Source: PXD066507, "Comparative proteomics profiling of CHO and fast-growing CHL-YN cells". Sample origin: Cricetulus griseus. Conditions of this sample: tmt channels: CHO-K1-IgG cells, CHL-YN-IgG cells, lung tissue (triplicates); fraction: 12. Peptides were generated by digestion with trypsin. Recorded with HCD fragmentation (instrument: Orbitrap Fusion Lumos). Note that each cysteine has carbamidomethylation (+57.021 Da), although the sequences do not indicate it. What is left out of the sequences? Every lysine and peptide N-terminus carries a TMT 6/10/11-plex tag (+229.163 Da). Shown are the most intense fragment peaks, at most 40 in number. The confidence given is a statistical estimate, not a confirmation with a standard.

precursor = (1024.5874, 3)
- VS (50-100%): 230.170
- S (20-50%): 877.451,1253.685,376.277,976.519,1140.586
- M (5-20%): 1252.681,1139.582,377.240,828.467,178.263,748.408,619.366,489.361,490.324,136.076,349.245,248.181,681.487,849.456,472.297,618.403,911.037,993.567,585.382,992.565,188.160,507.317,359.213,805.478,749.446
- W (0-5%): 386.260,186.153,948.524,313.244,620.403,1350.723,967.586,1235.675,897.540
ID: FLEEEVYPLLKPYGSVMELK - high
Modifications: only the fixed ones
Chemical formula: C137[13C]12H234N25[15N]3O38S
Explained intensity: 80%
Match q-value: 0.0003
Neutral mass: 3070.740 Da
Peak assignments: {"136.076": "immonium Y", "230.170": "intact tag", "349.245": "a1", "376.277": "y1", "377.240": "b1", "489.361": "y2", "490.324": "b2", "618.403": "y3", "619.366": "b3", "681.487": "internal PLLK", "748.408": "b4", "749.446": "y4", "805.478": "y10++", "849.456": "a5", "877.451": "b5", "948.524": "a6", "976.519": "b6", "992.565": "y7", "993.567": "y7 isotope", "1139.582": "b7", "1140.586": "b7 isotope", "1252.681": "y9", "1253.685": "y9 isotope"}